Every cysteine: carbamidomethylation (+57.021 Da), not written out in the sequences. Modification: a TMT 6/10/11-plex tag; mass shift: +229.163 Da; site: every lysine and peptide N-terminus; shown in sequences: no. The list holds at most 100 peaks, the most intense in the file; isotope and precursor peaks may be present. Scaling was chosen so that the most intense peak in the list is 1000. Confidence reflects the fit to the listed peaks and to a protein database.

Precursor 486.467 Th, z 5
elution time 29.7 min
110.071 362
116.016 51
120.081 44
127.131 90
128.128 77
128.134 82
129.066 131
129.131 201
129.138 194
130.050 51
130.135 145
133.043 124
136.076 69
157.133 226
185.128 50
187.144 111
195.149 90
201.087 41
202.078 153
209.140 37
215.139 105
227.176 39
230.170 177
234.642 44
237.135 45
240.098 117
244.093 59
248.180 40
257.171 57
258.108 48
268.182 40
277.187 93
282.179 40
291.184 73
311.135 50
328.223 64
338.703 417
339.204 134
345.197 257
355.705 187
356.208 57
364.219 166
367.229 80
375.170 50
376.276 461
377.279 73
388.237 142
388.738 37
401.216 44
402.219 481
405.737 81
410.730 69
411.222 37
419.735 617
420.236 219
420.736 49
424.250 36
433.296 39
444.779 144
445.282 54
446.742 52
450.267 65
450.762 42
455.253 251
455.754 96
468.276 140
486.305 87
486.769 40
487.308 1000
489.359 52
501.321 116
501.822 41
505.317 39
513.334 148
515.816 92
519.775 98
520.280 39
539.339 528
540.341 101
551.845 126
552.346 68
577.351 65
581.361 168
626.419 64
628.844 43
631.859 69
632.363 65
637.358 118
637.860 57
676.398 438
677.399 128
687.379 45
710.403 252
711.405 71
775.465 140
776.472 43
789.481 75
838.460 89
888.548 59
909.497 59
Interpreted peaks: 376.276 -> y1+ +K, 539.339 -> y2+ +Y, 676.398 -> y3+ +H, 338.703 -> y3++, 775.465 -> y4+ +V, 388.237 -> y4++, 888.548 -> y5+ +L, 444.779 -> y5++, 501.321 -> y6++ +I, 551.845 -> y7++ +T, 631.859 -> y8++ +C, 367.229 -> b1+ +H, 468.276 -> b2+ +T, 234.642 -> b2++, 581.361 -> b3+ +L, 291.184 -> b3++, 710.403 -> b4+ +E, 355.705 -> b4++, 838.460 -> b5+ +Q, 419.735 -> b5++, 909.497 -> b6+ +A, 455.253 -> b6++, 519.775 -> b7++ +E, 687.379 -> y9-NH3++, 450.267 -> b2-H2O+, 282.179 -> b3-H2O++, 410.730 -> b5-H2O++, 411.222 -> b5-NH3++, 446.742 -> b6-NH3++, 187.144 -> int TL-CO, 201.087 -> int AE, 209.140 -> int VH-CO, 215.139 -> int TL, 227.176 -> int IL, 237.135 -> int VH, 240.098 -> int EQ-H2O, 258.108 -> int EQ, 328.223 -> int TIL, 375.170 -> int CTI, 110.071 -> Imm-H, 133.043 -> Imm-C(cam), 136.076 -> Imm-Y, 230.170 -> cleaved tag, 127.131 -> tag reporter, 128.128 -> tag reporter, 128.134 -> tag reporter, 129.131 -> tag reporter, 129.138 -> tag reporter, 130.135 -> tag reporter, 339.204 -> y3++ isotope, 356.208 -> b4++ isotope, 377.279 -> y1+ isotope, 388.738 -> y4++ isotope, 420.236 -> b5++ isotope, 420.736 -> b5++ 2nd isotope, 445.282 -> y5++ isotope, 455.754 -> b6++ isotope, 501.822 -> y6++ isotope, 520.280 -> b7++ isotope, 540.341 -> y2+ isotope, 552.346 -> y7++ isotope, 632.363 -> y8++ isotope, 677.399 -> y3+ isotope, 711.405 -> b4+ isotope, 776.472 -> y4+ isotope
Peptide call: HTLEQAEQCTILVHYK [almost certain, 99%]
PTMs: only the fixed ones
Chemical formula: C102[13C]8H176N26[15N]2O31S
Calculated monoisotopic mass: 2427.2986 Da
Backbone bonds with an ion: 15 of 15

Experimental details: Material from Chryseobacterium sp. P567 was analysed. Experimental condition: strain: WX1; material: cells; time: 24 h; medium: doxycycline degradation medium. Peptides were produced with trypsin as the protease. Mass spectrometer Orbitrap Exploris 480, fragmentation HCD.